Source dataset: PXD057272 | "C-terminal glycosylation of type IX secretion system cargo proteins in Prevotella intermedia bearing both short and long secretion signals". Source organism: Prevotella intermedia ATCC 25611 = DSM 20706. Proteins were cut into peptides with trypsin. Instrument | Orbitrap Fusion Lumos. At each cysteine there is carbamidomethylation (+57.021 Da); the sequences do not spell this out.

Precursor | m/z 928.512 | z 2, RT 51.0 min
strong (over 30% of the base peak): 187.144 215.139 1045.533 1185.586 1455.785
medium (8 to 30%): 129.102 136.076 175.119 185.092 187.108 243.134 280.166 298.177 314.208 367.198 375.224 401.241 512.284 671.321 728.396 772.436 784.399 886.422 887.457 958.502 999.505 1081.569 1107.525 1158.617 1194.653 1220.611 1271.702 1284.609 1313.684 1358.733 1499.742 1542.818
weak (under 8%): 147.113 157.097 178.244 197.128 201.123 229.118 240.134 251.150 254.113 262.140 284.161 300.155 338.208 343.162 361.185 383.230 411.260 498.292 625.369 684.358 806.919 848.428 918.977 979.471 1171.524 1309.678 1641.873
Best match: TLVSPSLLSADFLHLDK
How sure: secure, 99%
Modifications: none
Formula: C85H138N20O26
Theoretical neutral mass: 1855.0091 Da
Matched intensity: 66%
Taxon: Prevotella intermedia
Observed mass: 1855.009 Da
Residues the ladder does not order: T1-L2
Annotation: y1-H2O at 129.102 | y1 at 147.113 | SP-CO internal at 157.097 | SP internal at 185.092 | VS internal at 187.108 | a2 at 187.144 | b2-H2O at 197.128 | SL internal at 201.123 | b2 at 215.139 | LD internal at 229.118 | LH internal at 251.150 | y2 at 262.140 | PSL-H2O internal at 280.166 | VSP internal at 284.161 | PSL internal at 298.177 | b3 at 314.208 | y3 at 375.224 | b4-H2O at 383.230 | b4 at 401.241 | PSLL internal at 411.260 | b5 at 498.292 | y4 at 512.284 | y5 at 625.369 | y13²⁺ at 728.396 | y6 at 772.436 | y7 at 887.457 | y8 at 958.502 | y9 at 1045.533 | y10 at 1158.617 | y11 at 1271.702 | y12 at 1358.733 | y13 at 1455.785 | y14 at 1542.818 | y15 at 1641.873
Looks chimeric with: EILGEKWITNYWFR, 2+, precursor 927.98. Ions: y1 at 175.119 | b2 at 243.134 | y6 at 886.422 | y7 at 999.505 | y8 at 1185.586 | y9 at 1313.684 | y11 at 1499.742